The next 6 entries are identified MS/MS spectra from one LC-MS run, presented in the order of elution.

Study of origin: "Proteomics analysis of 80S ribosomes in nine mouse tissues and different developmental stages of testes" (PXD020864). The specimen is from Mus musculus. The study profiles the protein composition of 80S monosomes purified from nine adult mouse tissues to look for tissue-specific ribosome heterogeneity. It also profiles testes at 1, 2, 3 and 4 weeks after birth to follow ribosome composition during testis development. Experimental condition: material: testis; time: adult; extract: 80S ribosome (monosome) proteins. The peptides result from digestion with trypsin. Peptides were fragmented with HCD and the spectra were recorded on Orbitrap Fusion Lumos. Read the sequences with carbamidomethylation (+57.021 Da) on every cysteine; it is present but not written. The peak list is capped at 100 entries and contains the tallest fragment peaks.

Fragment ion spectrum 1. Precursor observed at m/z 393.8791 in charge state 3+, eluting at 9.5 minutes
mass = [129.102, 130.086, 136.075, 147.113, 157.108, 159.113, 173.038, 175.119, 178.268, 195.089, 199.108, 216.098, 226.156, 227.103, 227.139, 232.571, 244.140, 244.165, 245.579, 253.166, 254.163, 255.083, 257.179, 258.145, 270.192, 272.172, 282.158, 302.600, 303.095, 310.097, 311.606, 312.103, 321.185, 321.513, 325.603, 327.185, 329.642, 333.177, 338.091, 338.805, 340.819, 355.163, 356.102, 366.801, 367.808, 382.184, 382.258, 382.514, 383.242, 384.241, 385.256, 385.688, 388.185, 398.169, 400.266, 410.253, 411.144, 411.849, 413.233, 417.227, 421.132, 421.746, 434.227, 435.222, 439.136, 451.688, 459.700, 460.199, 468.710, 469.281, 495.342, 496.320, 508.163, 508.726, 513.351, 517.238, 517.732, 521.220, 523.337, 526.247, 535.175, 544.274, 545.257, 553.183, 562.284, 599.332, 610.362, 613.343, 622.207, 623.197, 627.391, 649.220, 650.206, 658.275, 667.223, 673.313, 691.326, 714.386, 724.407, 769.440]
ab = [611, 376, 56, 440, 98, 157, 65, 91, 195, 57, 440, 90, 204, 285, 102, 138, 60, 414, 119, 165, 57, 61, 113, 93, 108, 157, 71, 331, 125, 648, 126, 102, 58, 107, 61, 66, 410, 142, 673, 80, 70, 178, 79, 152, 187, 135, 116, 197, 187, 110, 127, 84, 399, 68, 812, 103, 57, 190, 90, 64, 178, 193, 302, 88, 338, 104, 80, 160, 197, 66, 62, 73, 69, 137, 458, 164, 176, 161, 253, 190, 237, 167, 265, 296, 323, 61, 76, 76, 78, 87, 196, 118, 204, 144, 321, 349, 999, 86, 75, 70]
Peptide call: RPRPAPGDGEK
Match probability: 90%
Chemical formula: C49H82N18O16
Precursor mass error: -0.1 ppm
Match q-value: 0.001
From protein: PHD finger protein 23 (Phf23, Q8BSN5)
Species: Mus musculus
Fragment assignments: 129.102 y(1)-H2O, 130.086 y(1)-NH3, 147.113 y(1), 254.163 b(2), 258.145 y(2)-H2O, 333.177 y(3), 385.688 y(8)(2+), 673.313 y(7)

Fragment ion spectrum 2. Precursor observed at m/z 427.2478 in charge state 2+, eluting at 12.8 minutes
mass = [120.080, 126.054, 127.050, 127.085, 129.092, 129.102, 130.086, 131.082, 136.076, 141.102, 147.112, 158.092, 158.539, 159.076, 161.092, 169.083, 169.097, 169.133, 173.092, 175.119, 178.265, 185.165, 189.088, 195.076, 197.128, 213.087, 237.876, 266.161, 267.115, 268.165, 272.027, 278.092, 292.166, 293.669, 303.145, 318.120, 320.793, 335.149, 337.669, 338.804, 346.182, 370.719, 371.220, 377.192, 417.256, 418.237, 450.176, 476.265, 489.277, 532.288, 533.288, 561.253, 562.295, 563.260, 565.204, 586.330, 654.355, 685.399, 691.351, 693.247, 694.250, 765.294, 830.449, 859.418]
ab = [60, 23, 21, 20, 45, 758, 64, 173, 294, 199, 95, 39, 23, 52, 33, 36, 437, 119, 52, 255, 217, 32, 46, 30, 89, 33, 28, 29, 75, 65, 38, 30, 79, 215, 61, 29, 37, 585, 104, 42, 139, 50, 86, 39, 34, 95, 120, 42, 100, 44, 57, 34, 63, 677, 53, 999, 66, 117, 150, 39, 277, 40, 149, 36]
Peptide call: APVPAAATR
Match probability: 98%
Chemical formula: C37H64N12O11
Precursor mass error: -0.8 ppm
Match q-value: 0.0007
From protein: La ribonucleoprotein 1B (Larp1b, F6U5V1)
Species: Mus musculus
Fragment assignments: 141.102 a(2), 158.092 y(1)-NH3, 169.097 b(2), 175.119 y(1), 268.165 b(3), 293.669 y(6)(2+), 418.237 y(4), 489.277 y(5), 586.330 y(6), 685.399 y(7)

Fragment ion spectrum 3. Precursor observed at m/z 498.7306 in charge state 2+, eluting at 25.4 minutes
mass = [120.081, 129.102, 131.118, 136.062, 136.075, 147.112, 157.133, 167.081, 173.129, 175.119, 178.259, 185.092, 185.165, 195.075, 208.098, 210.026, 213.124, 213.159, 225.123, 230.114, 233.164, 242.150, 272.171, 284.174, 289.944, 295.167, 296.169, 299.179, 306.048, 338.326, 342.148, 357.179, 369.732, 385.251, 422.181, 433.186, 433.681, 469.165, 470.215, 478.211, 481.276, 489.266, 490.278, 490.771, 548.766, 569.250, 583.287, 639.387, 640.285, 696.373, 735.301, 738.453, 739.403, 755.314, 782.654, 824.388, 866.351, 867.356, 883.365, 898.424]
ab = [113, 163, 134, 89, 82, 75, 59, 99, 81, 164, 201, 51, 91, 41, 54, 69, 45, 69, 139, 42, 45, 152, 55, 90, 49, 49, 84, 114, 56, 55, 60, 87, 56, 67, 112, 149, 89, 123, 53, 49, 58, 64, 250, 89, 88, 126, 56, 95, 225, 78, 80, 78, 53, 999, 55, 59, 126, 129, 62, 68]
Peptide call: LQDAFCSR
Match probability: 99%
Chemical formula: C41H65N13O14S
Precursor mass error: -2.8 ppm
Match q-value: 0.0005
From protein: Tether containing UBX domain for GLUT4 (Aspscr1, Q8VBT9)
Species: Mus musculus
Fragment assignments: 120.081 Imm-F, 175.119 y(1), 225.123 b(2)-NH3, 242.150 b(2), 357.179 b(3), 422.181 y(3), 433.186 y(7)-H2O(2+), 433.681 y(7)-NH3(2+), 569.250 y(4), 640.285 y(5), 755.314 y(6), 866.351 y(7)-NH3, 867.356 y(7)-NH3 M+1, 883.365 y(7)

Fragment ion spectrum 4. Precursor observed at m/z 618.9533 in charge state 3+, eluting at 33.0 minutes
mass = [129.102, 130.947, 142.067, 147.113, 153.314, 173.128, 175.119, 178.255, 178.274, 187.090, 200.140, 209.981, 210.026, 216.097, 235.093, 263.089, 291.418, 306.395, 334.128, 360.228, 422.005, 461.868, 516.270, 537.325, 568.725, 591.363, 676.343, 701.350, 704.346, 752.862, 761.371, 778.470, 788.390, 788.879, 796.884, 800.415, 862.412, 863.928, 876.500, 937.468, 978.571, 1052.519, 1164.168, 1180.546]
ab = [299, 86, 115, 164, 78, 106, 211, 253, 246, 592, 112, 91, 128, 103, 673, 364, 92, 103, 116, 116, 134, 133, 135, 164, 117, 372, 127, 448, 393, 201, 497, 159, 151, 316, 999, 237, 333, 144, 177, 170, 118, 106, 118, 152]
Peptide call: MMANGGIQDHVGQGFHR
Match probability: 99%
Chemical formula: C77H119N27O23S2
Precursor mass error: -1.8 ppm
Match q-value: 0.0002
From protein: Spermatogenesis-associated protein 20 (Spata20, Q80YT5)
Species: Mus musculus
Fragment assignments: 175.119 y(1), 235.093 a(2), 263.089 b(2), 334.128 b(3), 516.270 y(4), 701.350 y(6), 704.346 y(13)(2+), 752.862 y(14)-NH3(2+), 761.371 y(14)(2+), 796.884 y(15)(2+), 800.415 y(7), 862.412 y(16)(2+), 937.468 y(8), 1052.519 y(9), 1180.546 y(10)

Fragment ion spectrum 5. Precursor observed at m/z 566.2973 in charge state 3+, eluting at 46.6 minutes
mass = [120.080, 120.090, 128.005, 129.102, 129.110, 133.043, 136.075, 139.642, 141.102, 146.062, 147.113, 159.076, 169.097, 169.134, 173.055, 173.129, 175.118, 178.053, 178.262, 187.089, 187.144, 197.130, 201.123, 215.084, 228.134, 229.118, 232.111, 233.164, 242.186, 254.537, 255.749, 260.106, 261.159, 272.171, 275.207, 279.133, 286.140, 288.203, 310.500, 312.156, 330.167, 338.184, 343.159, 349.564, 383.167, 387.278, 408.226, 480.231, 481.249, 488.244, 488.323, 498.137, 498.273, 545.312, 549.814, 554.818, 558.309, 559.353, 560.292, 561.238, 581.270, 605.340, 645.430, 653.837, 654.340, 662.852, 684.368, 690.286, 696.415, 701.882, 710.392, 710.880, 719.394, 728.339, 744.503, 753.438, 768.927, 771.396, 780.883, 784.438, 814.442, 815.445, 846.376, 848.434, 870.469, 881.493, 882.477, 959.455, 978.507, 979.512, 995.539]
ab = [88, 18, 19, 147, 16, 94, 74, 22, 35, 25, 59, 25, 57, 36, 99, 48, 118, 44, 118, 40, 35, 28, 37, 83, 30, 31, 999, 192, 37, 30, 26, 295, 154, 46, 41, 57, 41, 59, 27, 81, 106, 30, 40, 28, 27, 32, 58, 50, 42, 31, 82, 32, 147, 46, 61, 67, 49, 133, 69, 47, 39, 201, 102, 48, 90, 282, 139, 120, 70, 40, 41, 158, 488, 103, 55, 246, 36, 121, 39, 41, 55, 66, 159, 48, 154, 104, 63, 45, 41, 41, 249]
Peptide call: CVLDTINQGHATVIR
Match probability: 99%
Chemical formula: C71H121N23O23S
Precursor mass error: -1.5 ppm
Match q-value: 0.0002
From protein: Izumo sperm-egg fusion protein 1 (Izumo1, Q9D9J7)
Species: Mus musculus
Fragment assignments: 133.043 a(1), 173.129 internal TV-CO, 175.118 y(1), 201.123 internal TV, 228.134 internal IN, 229.118 internal LD, 232.111 a(2), 260.106 b(2), 288.203 y(2), 312.156 internal LDT-H2O, 330.167 internal LDT, 488.323 y(4), 498.273 y(9)(2+), 554.818 y(10)(2+), 559.353 y(5), 560.292 p-H2O(3+), 605.340 y(11)(2+), 654.340 y(12)-NH3(2+), 662.852 y(12)(2+), 696.415 y(6), 710.392 y(13)-H2O(2+), 710.880 y(13)-NH3(2+), 719.394 y(13)(2+), 753.438 y(7), 768.927 y(14)(2+), 881.493 y(8), 978.507 y(9)-NH3, 979.512 y(9)-NH3 M+1, 995.539 y(9)

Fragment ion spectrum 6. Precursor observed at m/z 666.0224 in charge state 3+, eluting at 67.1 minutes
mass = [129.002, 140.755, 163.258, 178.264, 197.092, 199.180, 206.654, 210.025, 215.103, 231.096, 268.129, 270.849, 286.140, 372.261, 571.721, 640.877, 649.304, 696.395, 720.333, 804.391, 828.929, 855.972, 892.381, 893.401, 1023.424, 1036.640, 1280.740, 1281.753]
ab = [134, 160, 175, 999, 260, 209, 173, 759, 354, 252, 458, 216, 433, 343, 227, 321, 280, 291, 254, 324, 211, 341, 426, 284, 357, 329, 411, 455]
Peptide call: (ac)-ATAATEEPFPFHGLLPKK
Match probability: 90%
Chemical formula: C94H142N22O26
Precursor mass error: -0.6 ppm
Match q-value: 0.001
Fragment assignments: 197.092 b(2)-H2O, 215.103 b(2), 268.129 b(3)-H2O, 286.140 b(3), 372.261 y(3), 640.877 y(11)(2+), 696.395 y(12)-H2O(2+), 855.972 y(15)(2+), 1036.640 y(9), 1280.740 y(11), 1281.753 y(11) M+1